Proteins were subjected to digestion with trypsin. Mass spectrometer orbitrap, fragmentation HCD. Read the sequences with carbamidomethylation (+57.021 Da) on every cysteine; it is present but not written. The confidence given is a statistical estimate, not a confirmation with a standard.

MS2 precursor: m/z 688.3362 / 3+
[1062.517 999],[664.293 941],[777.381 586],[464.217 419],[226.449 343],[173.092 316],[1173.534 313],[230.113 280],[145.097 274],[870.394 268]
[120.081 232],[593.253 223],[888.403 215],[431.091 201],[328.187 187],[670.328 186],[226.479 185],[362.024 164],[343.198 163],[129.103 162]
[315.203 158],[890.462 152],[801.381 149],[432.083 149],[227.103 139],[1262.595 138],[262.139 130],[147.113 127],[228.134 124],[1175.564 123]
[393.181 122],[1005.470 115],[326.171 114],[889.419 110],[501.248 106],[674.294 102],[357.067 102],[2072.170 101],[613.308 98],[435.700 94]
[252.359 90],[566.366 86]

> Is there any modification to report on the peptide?
No modification to report.

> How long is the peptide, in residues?
A total of 21 residues.

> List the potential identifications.
TAGISAGDQSIGDLIAEAMDK
Reliability: near certain

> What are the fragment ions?
129.103 y1-H2O | 145.097 a2 | 147.113 y1 | 173.092 b2 | 230.113 b3 | 262.139 y2 | 315.203 a4 | 343.198 b4 | 393.181 y3 | 464.217 y4 | 593.253 y5 | 664.293 y6 | 777.381 y7 | 801.381 b9 | 870.394 b10-H2O | 888.403 b10 | 890.462 y8 | 1062.517 y10 | 1173.534 b13

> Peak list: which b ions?
b2, b3, b4, b9, b10 and b13.

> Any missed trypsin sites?
None were missed.

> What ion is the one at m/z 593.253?
What appears at m/z 593.253 is y5, namely the last 5 residues (EAMDK), charge 1+.